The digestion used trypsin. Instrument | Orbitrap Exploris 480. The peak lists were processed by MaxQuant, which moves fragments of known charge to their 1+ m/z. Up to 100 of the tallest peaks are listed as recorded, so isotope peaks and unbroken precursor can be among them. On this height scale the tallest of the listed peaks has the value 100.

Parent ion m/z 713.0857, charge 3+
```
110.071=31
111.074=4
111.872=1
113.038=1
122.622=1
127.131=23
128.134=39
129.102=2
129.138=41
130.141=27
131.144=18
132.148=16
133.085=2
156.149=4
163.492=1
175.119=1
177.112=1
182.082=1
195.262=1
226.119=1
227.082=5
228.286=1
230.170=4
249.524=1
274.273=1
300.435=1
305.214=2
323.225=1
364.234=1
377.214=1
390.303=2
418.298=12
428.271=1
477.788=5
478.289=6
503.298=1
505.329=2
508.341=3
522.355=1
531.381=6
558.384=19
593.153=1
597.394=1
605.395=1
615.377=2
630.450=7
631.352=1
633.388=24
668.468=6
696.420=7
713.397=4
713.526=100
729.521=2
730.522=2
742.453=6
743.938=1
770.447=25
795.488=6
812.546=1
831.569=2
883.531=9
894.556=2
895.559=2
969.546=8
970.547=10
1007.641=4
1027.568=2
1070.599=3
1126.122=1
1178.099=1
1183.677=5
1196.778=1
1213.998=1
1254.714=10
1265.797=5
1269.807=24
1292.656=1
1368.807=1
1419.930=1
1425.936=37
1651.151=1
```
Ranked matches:
#1 (+304.21)-LSQHLALTPQLQQSIR (confidence 0.99)
Modified residues: a TMTpro tag on the N-terminus | Theoretical neutral mass: 2136.2340 Da | Explained intensity: 53% | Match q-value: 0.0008 | Precursor neutral mass: 2136.235 Da
Ions assigned:
- 110.071: Imm-H
- 111.074: Imm-H isotope
- 127.131: reporter
- 128.134: reporter
- 129.138: reporter
- 130.141: reporter
- 131.144: reporter
- 132.148: reporter
- 175.119: y1
- 226.119: PQ internal
- 305.214: whole tag
- 377.214: b4-NH3(2+)
- 390.303: a1
- 418.298: b1
- 477.788: b6(2+)
- 478.289: b6(2+) isotope
- 503.298: y4
- 505.329: b2
- 605.395: a3
- 615.377: b3-H2O
- 631.352: y5
- 633.388: b3
- 742.453: a4
- 770.447: b4
- 883.531: b5
- 969.546: y8
- 1070.599: y9
- 1183.677: y10
- 1254.714: y11